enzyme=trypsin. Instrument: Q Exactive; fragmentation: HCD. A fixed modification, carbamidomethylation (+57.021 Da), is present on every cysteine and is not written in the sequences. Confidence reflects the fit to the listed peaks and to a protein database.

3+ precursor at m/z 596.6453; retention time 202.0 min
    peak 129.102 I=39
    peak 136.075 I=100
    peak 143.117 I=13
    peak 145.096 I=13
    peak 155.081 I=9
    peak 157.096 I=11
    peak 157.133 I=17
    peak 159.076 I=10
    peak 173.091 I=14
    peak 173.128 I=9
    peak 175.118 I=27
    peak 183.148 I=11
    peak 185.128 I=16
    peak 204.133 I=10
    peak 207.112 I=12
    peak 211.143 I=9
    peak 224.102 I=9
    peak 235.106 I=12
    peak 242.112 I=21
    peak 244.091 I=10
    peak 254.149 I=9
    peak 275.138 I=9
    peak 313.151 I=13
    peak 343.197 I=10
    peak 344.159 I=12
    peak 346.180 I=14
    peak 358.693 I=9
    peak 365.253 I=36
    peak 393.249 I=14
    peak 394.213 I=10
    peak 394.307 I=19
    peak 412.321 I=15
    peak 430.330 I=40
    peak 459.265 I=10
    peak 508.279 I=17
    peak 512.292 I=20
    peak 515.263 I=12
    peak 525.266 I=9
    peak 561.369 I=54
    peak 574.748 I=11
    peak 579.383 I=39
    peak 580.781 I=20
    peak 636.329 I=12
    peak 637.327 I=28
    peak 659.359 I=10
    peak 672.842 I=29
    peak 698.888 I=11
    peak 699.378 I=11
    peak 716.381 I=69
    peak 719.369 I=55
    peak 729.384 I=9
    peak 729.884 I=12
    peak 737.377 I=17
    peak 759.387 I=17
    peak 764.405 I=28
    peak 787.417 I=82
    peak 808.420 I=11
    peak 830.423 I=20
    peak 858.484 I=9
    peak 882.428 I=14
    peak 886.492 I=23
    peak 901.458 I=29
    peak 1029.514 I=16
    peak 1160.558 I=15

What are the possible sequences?
ATSALALMQAAYHLGNR [near certain]

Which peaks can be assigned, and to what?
{"imm. Y": 136.075, "a2": 145.096, "b2-H2O": 155.081, "b2": 173.091, "y1": 175.118, "b3-H2O": 242.112, "b4-H2O": 313.151, "SALA internal": 343.197, "y3": 346.180, "y4": 459.265, "y9²⁺": 515.263, "y10²⁺": 580.781, "y11²⁺": 637.327, "y12²⁺": 672.842, "y13²⁺": 729.384, "y13²⁺ M+1": 729.884, "y6": 759.387, "y15²⁺": 808.420, "y7": 830.423, "y8": 901.458, "y9": 1029.514, "y10": 1160.558}

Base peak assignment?
The ion imm. Y gives the peak at m/z 136.075; it corresponds to the immonium ion of tyrosine.

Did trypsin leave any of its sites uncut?
Missed sites: 0.